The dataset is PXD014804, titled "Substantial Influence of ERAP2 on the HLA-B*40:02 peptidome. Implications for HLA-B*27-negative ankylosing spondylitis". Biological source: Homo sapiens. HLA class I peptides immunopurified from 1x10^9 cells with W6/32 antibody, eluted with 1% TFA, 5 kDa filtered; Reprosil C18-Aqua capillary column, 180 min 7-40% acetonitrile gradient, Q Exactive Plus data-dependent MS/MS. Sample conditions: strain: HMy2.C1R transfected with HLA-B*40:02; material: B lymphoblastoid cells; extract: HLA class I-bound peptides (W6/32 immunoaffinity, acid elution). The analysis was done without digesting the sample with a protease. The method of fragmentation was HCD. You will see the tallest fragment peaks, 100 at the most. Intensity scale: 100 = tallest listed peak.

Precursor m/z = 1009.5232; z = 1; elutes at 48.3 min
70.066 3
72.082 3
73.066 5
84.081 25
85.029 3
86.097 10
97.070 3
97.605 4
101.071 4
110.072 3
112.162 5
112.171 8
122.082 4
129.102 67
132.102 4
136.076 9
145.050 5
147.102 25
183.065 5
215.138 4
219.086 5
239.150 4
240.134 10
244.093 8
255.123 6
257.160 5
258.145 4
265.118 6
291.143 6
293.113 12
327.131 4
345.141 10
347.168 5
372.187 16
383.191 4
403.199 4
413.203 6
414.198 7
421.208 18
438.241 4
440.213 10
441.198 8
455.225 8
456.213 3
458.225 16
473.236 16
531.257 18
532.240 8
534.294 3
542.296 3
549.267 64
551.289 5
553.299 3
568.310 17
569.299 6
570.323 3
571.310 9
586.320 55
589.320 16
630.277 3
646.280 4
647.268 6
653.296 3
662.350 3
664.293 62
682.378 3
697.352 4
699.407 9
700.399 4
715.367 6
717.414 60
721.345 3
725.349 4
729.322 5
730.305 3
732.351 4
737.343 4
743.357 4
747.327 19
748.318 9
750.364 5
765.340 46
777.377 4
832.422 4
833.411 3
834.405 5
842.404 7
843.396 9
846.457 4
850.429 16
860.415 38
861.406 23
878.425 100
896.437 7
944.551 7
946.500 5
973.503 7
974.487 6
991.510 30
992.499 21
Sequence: YEKQDTLL [firm]
Chemical formula: C45H72N10O16 | Calculated mass: 1008.5128 Da | Precursor error: +3.1 ppm | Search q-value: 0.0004 | Protein: Dolichyl-diphosphooligosaccharide--protein glycosyltransferase subunit STT3A (STT3A, P46977) | Location: 11-18 | Neutral mass: 1008.516 Da | Order taken from the database: none
Identified fragments: b7 = 878.43, b4 = 549.27, b5 = 664.29, y6 = 717.41, b6 = 765.34, b7-H2O = 860.42, precursor-H2O = 991.51, imm. K-NH3 = 84.08, b7-NH3 = 861.41, precursor-NH3 = 992.50, b6-H2O = 747.33, b4-H2O = 531.26, b3 = 421.21, y5 = 589.32, int(KQDT) = 473.24, int(QDTL) = 458.23, int(KQD) = 372.19, a7 = 850.43, b2 = 293.11, imm. L/I = 86.10, int(EK-H2O) = 240.13, int(QDT) = 345.14, y5-H2O = 571.31, b6-NH3 = 748.32, imm. Y = 136.08, y6-H2O = 699.41, b4-NH3 = 532.24, int(QD) = 244.09, b5-NH3 = 647.27, a2 = 265.12, int(KQ) = 257.16, int(TL) = 215.14, b5-H2O = 646.28, int(EK) = 258.15, imm. Q = 101.07, a6 = 737.34, y7 = 846.46, y1 = 132.10, int(QDT-H2O) = 327.13